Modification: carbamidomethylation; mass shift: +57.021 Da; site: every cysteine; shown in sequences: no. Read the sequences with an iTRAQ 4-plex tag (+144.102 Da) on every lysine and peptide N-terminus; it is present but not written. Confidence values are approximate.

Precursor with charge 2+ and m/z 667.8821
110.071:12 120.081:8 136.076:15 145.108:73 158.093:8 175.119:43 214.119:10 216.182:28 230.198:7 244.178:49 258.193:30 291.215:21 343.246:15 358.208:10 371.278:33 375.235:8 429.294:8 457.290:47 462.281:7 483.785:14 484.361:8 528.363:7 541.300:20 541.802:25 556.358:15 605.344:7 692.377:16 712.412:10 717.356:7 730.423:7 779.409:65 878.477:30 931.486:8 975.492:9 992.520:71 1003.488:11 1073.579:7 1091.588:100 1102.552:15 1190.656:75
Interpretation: VVNVSSMVSLR
Assignment confidence: 99%
Mods: only the fixed ones; Molecular formula: C54[13C]3H103N16[15N]O17S; Share of listed intensity explained: 67%; Taxon: Mus musculus; Neutral mass: 1333.750 Da
Annotation: 175.119 y1, 375.235 y3, 605.344 y5, 692.377 y6, 779.409 y7, 878.477 y8, 992.520 y9, 1091.588 y10, 244.178 b1, 343.246 b2, 457.290 b3, 556.358 b4, 730.423 b6, 158.093 y1-NH3, 358.208 y3-NH3, 975.492 y9-NH3, 1073.579 y10-H2O, 712.412 b6-H2O, 216.182 a1, 429.294 a3, 528.363 a4, 214.119 VN internal, 145.108 tag ion

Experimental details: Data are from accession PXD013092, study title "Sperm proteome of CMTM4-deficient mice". Taxonomy: Mus musculus. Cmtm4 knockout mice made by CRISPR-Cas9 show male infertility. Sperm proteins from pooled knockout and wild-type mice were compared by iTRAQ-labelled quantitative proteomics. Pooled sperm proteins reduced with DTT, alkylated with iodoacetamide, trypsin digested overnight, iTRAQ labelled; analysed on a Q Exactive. The sample: material: sperm; itraq mix: Cmtm4 knockout and wild type. The peptides result from digestion with trypsin. The experiment used Q Exactive as its mass spectrometer.